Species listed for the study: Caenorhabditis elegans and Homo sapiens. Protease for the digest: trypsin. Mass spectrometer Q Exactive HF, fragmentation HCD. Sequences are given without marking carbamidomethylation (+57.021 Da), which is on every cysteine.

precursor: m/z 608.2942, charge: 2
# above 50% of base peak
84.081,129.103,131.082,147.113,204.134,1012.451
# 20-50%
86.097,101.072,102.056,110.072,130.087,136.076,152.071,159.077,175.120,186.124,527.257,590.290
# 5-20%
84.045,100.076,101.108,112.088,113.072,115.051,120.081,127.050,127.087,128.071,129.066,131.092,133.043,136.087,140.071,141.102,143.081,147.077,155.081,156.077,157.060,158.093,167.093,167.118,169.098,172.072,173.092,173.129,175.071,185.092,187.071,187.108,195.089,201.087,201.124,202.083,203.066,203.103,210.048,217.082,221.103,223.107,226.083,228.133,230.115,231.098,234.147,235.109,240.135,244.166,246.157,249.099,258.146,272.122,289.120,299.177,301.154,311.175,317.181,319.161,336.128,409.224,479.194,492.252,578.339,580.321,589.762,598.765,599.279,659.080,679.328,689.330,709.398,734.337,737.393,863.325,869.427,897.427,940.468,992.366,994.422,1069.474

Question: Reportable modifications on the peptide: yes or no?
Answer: Reportable modification: yes; cyclisation to pyroglutamate on the N-terminus.

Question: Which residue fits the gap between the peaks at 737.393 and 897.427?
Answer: Difference 160.034, in line with cysteine (C) with carbamidomethylation (residue mass 160.031).

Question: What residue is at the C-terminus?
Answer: Residue: lysine (K).

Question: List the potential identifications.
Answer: (pyro)-QTGTRPICDGK (99%)

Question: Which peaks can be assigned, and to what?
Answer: a1 at 84.045; immonium K-NH3 at 84.081; immonium L/I at 86.097; immonium Q at 101.072; immonium K at 101.108; immonium R-NH3 at 112.088; y1-H2O at 129.103; y1-NH3 at 130.087; immonium C(cam) at 133.043; y1 at 147.113; a2 at 185.092; y2-H2O at 186.124; y2-NH3 at 187.108; y2 at 204.134; y3-H2O at 301.154; y3 at 319.161; y4 at 479.194; b5 at 527.257; y6 at 689.330; a7 at 709.398; b7 at 737.393; a8 at 869.427; b8 at 897.427; b9 at 1012.451; b10 at 1069.474

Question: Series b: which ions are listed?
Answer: b5, b7, b8, b9 and b10.

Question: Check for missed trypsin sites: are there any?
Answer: No missed cleavages.

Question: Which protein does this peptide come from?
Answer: Iron-binding zinc finger CDGSH type domain-containing protein (cisd-3.2, Q9BKQ9, Caenorhabditis elegans), residues 104 to 114.

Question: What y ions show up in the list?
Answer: y1, y2, y3, y4 and y6.